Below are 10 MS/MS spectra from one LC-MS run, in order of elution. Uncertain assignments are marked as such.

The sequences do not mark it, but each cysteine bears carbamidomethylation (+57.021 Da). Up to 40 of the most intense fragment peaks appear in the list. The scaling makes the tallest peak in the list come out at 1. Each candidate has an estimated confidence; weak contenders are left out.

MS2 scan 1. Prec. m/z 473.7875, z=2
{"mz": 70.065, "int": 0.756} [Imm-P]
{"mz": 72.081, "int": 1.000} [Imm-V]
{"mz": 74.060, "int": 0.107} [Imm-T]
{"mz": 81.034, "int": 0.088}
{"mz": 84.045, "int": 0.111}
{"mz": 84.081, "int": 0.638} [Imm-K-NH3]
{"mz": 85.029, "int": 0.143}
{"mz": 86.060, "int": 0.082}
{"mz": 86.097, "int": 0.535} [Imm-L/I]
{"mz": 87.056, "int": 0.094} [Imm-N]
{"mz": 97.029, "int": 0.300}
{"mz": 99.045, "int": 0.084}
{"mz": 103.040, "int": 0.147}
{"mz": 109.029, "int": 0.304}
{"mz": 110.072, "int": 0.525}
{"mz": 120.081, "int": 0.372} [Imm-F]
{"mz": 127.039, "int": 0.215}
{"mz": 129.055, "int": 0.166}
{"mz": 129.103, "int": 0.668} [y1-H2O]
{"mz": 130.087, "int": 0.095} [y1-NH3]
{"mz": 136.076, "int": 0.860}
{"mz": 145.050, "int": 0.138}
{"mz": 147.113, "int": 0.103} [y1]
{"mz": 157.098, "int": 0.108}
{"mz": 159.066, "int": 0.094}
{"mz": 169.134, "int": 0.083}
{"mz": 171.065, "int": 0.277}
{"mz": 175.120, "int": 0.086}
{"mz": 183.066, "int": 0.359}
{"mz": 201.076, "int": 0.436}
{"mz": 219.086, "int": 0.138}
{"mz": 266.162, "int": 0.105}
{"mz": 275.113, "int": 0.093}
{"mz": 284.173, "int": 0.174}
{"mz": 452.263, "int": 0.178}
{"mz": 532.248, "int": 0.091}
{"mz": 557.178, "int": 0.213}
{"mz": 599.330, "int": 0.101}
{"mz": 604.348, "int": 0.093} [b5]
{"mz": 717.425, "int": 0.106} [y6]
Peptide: KTINFPVK, probability 0.60; alternatively something unlisted, probability 0.40
Observed mass: 945.560 Da

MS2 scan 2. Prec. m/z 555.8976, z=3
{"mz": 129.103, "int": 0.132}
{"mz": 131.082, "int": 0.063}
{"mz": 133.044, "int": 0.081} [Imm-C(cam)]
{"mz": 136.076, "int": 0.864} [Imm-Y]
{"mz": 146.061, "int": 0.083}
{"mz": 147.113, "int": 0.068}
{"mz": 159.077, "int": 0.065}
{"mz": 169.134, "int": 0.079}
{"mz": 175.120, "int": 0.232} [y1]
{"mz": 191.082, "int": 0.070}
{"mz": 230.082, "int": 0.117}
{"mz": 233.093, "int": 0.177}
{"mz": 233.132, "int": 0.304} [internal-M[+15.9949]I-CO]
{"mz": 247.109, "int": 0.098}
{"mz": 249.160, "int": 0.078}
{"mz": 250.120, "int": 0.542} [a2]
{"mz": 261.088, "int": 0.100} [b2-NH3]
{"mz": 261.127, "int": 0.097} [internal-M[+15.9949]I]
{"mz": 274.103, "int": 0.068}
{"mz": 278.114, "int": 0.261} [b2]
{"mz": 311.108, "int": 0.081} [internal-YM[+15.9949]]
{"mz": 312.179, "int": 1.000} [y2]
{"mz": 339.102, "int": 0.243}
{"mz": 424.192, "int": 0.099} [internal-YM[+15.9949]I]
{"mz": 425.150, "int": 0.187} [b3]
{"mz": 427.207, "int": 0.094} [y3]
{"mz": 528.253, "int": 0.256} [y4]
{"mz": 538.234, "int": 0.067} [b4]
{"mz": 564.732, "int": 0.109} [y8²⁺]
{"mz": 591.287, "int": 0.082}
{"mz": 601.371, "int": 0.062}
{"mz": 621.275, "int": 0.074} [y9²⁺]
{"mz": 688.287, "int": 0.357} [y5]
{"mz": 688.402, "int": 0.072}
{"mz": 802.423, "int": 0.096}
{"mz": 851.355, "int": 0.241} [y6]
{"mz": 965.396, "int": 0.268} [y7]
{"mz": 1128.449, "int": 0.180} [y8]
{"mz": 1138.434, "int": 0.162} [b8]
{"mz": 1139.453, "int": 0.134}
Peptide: NYM[+15.9949]IYNYCTDHR, probability 0.99
Source protein: Xyloglucan endotransglucosylase/hydrolase protein 24 (XTH24, P24806)
Position in protein: 244-255
Observed mass: 1664.671 Da

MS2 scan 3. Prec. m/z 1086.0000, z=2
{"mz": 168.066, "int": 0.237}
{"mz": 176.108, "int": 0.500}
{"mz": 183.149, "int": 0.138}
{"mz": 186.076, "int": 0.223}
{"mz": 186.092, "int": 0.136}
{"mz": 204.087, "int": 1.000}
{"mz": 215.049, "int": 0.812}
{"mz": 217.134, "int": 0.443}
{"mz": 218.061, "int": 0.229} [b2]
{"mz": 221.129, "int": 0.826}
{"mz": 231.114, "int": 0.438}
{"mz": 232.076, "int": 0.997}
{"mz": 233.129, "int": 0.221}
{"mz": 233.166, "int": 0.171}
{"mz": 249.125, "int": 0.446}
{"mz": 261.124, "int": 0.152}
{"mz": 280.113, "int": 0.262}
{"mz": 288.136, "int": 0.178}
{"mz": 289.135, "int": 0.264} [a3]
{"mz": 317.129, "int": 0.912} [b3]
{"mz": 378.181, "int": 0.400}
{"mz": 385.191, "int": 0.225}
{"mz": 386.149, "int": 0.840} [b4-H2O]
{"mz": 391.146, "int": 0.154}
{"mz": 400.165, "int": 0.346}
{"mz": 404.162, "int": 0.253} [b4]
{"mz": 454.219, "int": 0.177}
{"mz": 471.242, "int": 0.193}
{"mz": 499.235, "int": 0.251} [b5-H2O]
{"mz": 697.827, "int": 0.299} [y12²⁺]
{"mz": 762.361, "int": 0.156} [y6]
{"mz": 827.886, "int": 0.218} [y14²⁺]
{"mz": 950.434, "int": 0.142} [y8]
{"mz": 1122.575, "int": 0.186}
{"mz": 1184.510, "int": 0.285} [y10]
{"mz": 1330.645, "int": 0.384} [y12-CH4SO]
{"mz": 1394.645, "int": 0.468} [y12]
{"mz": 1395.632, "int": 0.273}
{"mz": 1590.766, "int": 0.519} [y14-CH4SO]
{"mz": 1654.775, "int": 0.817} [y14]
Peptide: CGVSIPYPISM[+15.9949]STNCNNIK, probability 0.90
Source protein: Non-specific lipid-transfer protein 3 (LTP3, Q9LLR7)
Position in protein: 97-115
Observed mass: 2169.985 Da

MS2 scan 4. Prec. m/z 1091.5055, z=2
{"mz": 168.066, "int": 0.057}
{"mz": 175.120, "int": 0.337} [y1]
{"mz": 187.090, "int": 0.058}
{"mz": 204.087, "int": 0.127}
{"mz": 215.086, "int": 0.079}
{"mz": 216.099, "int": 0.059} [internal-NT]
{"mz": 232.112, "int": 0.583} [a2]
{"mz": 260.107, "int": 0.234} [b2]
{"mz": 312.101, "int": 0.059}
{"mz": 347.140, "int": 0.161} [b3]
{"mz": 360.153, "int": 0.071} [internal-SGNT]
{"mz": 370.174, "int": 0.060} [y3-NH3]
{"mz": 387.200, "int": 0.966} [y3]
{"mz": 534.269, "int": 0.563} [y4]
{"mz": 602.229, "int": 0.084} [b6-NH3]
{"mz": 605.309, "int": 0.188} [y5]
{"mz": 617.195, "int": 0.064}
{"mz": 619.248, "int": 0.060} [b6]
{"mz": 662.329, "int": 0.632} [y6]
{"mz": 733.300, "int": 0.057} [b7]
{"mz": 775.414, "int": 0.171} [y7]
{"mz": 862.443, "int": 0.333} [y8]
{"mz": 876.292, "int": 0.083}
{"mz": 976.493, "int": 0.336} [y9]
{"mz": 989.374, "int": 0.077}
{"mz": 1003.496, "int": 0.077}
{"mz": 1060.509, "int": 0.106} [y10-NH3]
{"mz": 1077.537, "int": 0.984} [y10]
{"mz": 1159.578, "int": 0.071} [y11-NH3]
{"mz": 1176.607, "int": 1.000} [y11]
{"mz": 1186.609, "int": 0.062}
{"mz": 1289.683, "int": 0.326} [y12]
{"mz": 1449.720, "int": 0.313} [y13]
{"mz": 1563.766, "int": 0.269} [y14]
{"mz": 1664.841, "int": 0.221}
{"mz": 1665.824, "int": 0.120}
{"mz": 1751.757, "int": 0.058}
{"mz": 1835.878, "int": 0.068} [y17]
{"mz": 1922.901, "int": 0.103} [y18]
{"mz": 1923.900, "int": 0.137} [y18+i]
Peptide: CVSGNTNCIVTNSLGAFPDR, probability 0.99
Observed mass: 2180.996 Da

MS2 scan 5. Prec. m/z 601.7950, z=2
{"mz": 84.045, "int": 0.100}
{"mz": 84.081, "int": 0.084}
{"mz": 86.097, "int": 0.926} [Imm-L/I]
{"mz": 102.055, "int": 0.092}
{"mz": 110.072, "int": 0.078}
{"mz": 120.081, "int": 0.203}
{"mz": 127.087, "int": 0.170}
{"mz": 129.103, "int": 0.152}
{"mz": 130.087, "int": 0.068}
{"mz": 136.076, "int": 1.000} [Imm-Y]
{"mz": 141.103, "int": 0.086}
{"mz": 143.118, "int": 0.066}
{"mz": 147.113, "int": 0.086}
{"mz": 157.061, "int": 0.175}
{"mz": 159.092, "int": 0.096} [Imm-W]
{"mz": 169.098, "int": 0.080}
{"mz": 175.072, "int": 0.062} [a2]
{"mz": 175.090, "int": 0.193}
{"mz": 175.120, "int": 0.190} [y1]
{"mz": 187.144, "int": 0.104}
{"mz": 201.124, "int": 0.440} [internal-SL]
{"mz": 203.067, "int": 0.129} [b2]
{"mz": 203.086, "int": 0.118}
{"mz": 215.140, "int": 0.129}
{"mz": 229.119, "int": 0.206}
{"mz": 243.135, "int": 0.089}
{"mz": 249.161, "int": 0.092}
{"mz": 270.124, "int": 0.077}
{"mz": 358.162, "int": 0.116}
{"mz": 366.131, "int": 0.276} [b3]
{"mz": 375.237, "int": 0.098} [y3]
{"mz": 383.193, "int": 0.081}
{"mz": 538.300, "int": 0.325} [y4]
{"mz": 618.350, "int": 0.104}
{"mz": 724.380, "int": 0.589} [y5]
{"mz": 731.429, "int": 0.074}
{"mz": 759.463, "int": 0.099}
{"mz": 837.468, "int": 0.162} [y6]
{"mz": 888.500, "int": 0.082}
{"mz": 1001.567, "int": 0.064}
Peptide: SDYLWYSLR, probability 0.99
Observed mass: 1201.575 Da

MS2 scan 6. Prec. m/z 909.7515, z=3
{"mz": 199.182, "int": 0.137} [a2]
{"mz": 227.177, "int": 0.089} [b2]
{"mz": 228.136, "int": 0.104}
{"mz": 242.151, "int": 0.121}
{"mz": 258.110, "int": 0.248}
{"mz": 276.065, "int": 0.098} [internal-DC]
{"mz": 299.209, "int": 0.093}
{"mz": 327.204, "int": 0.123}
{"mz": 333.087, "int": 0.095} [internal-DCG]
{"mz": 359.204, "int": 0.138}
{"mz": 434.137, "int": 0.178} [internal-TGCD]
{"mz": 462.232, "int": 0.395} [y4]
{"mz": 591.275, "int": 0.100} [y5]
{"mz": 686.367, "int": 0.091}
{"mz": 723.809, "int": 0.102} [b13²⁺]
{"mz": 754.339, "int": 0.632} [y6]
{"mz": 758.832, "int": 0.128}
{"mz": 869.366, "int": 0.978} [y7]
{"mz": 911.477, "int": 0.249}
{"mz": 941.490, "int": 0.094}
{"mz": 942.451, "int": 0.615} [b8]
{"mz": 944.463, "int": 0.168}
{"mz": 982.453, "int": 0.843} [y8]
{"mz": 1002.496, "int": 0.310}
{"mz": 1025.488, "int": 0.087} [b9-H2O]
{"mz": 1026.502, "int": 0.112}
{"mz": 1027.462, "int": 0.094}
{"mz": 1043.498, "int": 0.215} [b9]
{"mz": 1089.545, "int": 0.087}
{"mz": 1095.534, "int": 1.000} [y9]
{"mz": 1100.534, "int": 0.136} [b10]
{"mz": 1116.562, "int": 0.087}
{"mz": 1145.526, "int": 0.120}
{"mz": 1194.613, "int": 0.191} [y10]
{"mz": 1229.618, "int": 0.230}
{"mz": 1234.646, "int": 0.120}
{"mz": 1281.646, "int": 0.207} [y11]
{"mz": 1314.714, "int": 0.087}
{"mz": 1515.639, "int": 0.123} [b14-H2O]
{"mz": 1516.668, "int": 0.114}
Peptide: LIFHDCGVTGCDASVLLDYEGTER, probability 0.99
Observed mass: 2726.233 Da

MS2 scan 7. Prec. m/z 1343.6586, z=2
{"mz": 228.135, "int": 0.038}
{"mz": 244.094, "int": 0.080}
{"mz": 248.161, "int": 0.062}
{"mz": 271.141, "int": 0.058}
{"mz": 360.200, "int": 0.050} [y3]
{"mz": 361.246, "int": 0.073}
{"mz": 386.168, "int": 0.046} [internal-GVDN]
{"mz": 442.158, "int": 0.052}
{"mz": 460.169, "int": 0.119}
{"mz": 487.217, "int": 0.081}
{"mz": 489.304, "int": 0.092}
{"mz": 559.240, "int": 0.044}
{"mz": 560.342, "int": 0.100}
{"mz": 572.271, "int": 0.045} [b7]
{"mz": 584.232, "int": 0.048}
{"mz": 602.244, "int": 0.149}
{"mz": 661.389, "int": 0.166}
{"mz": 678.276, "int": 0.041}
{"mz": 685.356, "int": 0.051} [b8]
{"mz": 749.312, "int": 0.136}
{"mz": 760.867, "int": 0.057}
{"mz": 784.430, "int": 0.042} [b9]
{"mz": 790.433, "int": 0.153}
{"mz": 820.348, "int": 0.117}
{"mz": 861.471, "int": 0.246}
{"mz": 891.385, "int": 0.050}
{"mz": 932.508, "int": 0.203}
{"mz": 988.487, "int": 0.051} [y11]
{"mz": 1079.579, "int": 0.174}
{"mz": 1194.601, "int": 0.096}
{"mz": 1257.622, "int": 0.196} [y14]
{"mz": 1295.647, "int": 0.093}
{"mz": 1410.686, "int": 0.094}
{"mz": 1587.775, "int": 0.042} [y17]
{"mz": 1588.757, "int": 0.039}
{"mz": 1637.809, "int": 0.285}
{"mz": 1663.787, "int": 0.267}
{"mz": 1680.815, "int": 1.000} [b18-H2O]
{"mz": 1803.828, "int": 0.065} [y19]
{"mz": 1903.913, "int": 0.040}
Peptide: AGGGSLEIVVSESGWPTAGGAATGVDNAR, probability 0.90
Observed mass: 2685.303 Da

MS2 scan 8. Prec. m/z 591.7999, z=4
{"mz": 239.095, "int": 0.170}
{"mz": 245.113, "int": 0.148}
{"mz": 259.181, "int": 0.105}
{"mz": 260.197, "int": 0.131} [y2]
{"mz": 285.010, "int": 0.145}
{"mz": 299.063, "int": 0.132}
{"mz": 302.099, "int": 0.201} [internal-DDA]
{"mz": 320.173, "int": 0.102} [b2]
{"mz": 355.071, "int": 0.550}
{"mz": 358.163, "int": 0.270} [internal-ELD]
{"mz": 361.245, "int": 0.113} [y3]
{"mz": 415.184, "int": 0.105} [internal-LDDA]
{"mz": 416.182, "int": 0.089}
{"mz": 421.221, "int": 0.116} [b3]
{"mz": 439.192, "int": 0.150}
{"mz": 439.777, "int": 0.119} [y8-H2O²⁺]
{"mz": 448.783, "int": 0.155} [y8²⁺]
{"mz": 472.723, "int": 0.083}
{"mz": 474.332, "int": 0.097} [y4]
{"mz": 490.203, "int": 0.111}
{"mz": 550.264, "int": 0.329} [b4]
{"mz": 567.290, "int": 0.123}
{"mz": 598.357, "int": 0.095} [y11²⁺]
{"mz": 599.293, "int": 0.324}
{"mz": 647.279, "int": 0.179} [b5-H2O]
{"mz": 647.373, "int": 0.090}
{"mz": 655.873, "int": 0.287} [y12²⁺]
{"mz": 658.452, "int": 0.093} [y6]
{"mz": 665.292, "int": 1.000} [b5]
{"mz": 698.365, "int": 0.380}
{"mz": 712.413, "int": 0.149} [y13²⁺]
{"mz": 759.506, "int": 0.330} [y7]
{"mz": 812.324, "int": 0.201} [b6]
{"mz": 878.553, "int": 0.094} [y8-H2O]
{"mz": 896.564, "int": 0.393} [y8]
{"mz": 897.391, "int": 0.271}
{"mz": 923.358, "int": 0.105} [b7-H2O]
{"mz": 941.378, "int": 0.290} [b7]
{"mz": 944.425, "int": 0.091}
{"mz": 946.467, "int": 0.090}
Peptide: RYTEDM[+15.9949]ELDDAIHTAILTLK, probability 0.99
Observed mass: 2363.170 Da

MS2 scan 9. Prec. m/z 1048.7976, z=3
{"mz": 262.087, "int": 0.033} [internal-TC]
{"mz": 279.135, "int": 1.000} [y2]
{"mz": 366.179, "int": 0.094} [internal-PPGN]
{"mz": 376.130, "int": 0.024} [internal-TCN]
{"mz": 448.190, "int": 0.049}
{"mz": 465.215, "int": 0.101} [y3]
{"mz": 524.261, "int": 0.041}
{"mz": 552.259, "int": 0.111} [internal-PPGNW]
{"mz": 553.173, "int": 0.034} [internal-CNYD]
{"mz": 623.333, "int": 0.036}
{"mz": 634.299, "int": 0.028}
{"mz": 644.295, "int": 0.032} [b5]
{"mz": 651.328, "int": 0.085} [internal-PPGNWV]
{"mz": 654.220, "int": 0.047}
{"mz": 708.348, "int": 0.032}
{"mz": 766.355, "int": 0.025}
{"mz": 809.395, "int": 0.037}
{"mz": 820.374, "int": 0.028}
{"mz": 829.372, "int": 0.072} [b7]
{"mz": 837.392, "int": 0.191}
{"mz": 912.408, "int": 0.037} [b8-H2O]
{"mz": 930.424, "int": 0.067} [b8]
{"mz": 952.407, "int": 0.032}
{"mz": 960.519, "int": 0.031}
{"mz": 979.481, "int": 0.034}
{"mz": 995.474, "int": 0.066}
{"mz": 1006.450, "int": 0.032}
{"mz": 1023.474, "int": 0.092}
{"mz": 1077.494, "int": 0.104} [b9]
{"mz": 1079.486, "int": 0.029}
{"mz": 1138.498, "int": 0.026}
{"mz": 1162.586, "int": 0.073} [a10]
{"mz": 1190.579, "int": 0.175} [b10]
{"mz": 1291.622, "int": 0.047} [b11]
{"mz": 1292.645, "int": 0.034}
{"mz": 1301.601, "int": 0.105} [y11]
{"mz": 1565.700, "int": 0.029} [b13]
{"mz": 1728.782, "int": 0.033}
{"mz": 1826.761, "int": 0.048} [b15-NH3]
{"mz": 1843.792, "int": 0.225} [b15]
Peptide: VRCNNGQTFITCNYDPPGNWVGEWPY, probability 0.90
Source protein: Pathogenesis-related protein 1 (ATCAPE3, O81888)
Position in protein: 138-163
Observed mass: 3143.371 Da

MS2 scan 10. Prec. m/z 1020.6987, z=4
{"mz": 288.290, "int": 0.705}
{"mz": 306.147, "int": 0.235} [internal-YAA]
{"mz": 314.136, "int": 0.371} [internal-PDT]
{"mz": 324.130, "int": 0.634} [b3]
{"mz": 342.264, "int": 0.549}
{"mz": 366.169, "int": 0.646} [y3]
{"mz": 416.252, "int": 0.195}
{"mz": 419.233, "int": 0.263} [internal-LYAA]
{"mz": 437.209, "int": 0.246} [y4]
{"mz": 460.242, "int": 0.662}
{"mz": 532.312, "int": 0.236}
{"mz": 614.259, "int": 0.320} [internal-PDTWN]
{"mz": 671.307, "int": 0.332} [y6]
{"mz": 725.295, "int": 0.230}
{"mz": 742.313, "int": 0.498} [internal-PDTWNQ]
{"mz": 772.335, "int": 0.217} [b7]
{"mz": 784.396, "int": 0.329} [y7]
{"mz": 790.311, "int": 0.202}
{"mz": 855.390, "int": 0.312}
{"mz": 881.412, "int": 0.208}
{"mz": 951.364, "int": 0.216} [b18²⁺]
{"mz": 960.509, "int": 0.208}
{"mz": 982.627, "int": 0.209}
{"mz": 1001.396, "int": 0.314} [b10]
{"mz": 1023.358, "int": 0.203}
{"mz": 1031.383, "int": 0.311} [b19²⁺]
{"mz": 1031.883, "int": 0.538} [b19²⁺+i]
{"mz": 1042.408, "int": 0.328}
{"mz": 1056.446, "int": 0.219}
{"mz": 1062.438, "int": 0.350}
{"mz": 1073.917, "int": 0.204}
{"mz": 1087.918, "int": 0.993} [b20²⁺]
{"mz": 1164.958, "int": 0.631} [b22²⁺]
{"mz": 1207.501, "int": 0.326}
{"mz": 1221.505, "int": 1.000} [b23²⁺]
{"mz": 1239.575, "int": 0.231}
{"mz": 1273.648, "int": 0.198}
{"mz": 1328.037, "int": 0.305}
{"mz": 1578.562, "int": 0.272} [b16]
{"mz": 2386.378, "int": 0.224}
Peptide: DAHPSTYGGDGGTDCSHWCLPGLPDTWNQLLYAALSM[+15.9949], probability 0.90
Observed mass: 4078.766 Da

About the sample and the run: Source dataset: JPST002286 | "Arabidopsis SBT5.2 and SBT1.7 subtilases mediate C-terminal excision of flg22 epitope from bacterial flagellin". Conditions of this sample: organism: Arabidopsis thaliana; strain: Columbia; material: submerged culture medium; genotype: wild type; medium: B5 liquid medium with 1% sucrose; extract: Lys-C/trypsin digest. Cleavage enzyme: trypsin. Acquisition: HCD on Q Exactive.